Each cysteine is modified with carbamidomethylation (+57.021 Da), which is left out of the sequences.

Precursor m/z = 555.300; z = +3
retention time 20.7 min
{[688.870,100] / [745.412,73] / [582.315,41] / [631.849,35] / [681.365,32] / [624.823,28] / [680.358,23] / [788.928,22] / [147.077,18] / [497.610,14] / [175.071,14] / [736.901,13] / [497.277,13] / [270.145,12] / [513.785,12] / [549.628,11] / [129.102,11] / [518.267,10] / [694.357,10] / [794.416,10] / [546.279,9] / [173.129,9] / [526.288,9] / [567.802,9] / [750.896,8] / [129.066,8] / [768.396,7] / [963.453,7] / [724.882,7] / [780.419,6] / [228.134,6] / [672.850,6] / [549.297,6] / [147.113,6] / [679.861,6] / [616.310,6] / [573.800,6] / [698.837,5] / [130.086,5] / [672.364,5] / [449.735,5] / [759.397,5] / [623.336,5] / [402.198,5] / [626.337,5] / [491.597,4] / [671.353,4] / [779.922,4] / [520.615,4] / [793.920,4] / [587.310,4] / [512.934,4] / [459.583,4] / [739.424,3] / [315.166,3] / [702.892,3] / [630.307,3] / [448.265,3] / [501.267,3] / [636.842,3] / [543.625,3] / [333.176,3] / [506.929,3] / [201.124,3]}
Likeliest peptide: SSLNVHMRLHRGEK
ID confidence: 0.99
Mods: none
Molecular formula: C69H118N26O20S
Species: Homo sapiens
Observed mass: 1662.878 Da
Order taken from the database: H10-R11, G12-E13
Interpreted peaks:
147.113  y1
333.176  y3
626.337  y5
739.424  y6
448.265  y7++
513.785  y8++
582.315  y9++
631.849  y10++
688.870  y11++
459.583  y11+++
745.412  y12++
497.277  y12+++
788.928  y13++
526.288  y13+++
175.071  b2
402.198  b4
501.267  b5
759.397  b13++
129.102  y1-H2O
130.086  y1-NH3
315.166  y3-H2O
573.800  y9-NH3++
623.336  y10-NH3++
679.861  y11-H2O++
680.358  y11-NH3++
736.901  y12-NH3++
779.922  y13-H2O++
780.419  y13-NH3++
270.145  b3-H2O
147.077  a2
549.297  p-H2O+++
549.628  p-NH3+++
173.129  SL-CO internal
201.124  SL internal
228.134  LN internal
497.610  y12+++ isotope

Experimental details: Sampled organism(s): Homo sapiens. Sample details: strain: U2OS; treatment: untreated; time: 0 h; extract: His10-SUMO-2 conjugate purification (denaturing). Protein digestion was performed with trypsin. The fragmentation method was HCD.